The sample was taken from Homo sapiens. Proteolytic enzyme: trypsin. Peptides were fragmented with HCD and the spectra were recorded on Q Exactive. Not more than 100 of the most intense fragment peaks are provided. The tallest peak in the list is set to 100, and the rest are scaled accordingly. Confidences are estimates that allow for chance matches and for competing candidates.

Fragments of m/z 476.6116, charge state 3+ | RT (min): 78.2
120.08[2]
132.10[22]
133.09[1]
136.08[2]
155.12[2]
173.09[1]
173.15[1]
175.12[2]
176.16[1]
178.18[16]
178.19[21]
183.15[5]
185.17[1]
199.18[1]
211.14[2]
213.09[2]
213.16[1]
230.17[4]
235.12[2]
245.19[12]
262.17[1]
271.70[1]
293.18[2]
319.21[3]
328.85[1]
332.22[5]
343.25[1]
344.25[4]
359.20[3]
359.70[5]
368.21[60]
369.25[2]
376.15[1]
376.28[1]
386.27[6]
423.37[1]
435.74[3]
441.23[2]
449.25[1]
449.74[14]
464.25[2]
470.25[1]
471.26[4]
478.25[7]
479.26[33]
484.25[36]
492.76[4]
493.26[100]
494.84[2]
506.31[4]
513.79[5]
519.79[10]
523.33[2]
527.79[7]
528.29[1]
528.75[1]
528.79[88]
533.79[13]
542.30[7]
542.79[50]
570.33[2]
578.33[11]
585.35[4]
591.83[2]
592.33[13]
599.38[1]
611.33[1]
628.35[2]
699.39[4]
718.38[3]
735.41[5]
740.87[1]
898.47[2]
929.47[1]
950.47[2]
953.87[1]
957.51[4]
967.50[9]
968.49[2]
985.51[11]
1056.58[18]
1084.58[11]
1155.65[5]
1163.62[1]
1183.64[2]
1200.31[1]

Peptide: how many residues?
Residue count: 10.

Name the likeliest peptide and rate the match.
1) (+229.16)-RHPDYSVVLL (prob. 99%)

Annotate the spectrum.
b6++ at 493.26, b4++ at 368.21, b7++ at 542.79, b6-H2O++ at 484.25, y1 at 132.10, a7 at 1056.58, b5++ at 449.74, b8++ at 592.33, b7-H2O++ at 533.79, y2 at 245.19, b7 at 1084.58, b6 at 985.51, b6-H2O at 967.50, b1 at 386.27, b4-NH3++ at 359.70, a8 at 1155.65, b4 at 735.41, b2-NH3 at 506.31, a6 at 957.51, intact tag at 230.17, b4-NH3 at 718.38, b4-H2O++ at 359.20, b2 at 523.33, b5 at 898.47, b5-NH3++ at 441.23, b8 at 1183.64, b6-NH3 at 968.49, internal-HP at 235.12, internal-PD at 213.09, imm. Y at 136.08, internal-PDY at 376.15, b2++ at 262.17, internal-VL-CO at 185.17, internal-VL at 213.16

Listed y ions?
y1 and y2.

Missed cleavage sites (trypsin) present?
1, namely after R1.

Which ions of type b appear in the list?
b1, b2, b4, b5, b6, b7 and b8.